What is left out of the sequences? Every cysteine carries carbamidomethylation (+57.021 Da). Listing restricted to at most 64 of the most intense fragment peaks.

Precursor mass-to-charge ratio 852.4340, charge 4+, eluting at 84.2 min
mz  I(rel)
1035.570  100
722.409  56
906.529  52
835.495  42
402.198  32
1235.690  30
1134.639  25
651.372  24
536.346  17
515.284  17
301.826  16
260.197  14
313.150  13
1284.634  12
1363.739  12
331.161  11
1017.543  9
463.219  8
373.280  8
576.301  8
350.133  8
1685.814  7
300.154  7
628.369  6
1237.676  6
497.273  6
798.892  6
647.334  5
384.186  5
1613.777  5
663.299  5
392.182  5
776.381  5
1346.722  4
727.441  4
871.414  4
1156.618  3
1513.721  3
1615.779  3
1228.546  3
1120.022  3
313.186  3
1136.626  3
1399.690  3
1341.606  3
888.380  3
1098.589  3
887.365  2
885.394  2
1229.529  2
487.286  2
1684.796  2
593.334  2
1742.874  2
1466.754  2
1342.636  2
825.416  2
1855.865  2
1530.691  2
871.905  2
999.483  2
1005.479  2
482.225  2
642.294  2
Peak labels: 260.197 [y2 +IK] | 373.280 [y3 +L] | 536.346 [y4 +Y] | 651.372 [y5 +D] | 722.409 [y6 +A] | 835.495 [y7 +L] | 906.529 [y8 +A] | 1035.570 [y9 +E] | 1134.639 [y10 +V] | 1235.690 [y11 +T] | 1363.739 [y12 +Q] | 331.161 [b3 +TTQ] | 402.198 [b4 +A] | 515.284 [b5 +I] | 628.369 [b6 +L] | 727.441 [b7 +V] | 1098.589 [b10 +AHY] | 1284.634 [b12 +GE] | 1613.777 [b15 +NNT] | 1684.796 [b16 +A] | 871.414 [b17++ +G] | 1855.865 [b18 +N] | 1017.543 [y9-H2O] | 1346.722 [y12-NH3] | 313.150 [b3-H2O] | 384.186 [b4-H2O] | 497.273 [b5-H2O] | 798.892 [b15-NH3++] | 487.286 [a5] | 300.154 [internal VEA] | 313.186 [internal QAI] | 350.133 [internal YGE] | 392.182 [internal DYL] | 463.219 [internal LADY]
Top hit: TTQAILVAHYGENNTAGNSTQTVEALADYLIK
Estimated confidence: very strong, 99%
Close rivals: none
Modified residues: none
Molecular formula: C148H236N40O52
Calculated mass: 3405.7052 Da
Intensity explained: 84%
Cleavages seen: 22 of 31
Order not fixed by the main ion series: T1-Q3, A8-Y10, G11-E12, N13-T15, S19-T20, I31-K32

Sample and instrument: Taxonomy: Sordaria macrospora. Experimental condition: strain: R19027 (wild type); genotype: wild type; genome: PRJNA391581; material: mycelium; time: 7 days; medium: BMM liquid medium; method: trypsin digestion, pH 8. Enzyme: trypsin.